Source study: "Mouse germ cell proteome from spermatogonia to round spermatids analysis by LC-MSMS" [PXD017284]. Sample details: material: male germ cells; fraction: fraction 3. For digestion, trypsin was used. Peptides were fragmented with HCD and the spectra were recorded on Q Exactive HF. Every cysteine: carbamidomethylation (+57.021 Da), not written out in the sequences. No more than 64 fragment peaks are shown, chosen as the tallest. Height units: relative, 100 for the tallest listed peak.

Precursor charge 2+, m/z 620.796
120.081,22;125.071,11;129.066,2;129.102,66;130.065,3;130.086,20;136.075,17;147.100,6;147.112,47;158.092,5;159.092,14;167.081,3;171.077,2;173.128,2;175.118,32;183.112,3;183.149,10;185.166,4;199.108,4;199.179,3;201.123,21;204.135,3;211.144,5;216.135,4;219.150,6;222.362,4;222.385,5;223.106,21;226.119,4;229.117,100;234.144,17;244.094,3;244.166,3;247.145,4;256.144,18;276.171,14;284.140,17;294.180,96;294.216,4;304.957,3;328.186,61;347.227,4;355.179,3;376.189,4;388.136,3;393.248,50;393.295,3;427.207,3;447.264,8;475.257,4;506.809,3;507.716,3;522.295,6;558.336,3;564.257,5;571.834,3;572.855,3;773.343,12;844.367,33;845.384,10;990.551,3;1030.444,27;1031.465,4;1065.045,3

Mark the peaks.
- y1-NH3, 158.092
- imm(W), 159.092
- y1, 175.118
- a2, 183.149
- b2, 211.144
- y3, 427.207
- y9(2+), 564.257
- y6, 773.343
- y7, 844.367
- y8, 1030.444

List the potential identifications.
IPWASQMHDR, probability 98%

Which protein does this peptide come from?
Protein hinderin (Kiaa1328, Q6NZK5), residues 343 to 352; it is shared, with other genes numbering 1.

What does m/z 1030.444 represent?
You are looking at y8 at m/z 1030.444, which corresponds to the last 8 residues (WASQMHDR), charge 1+.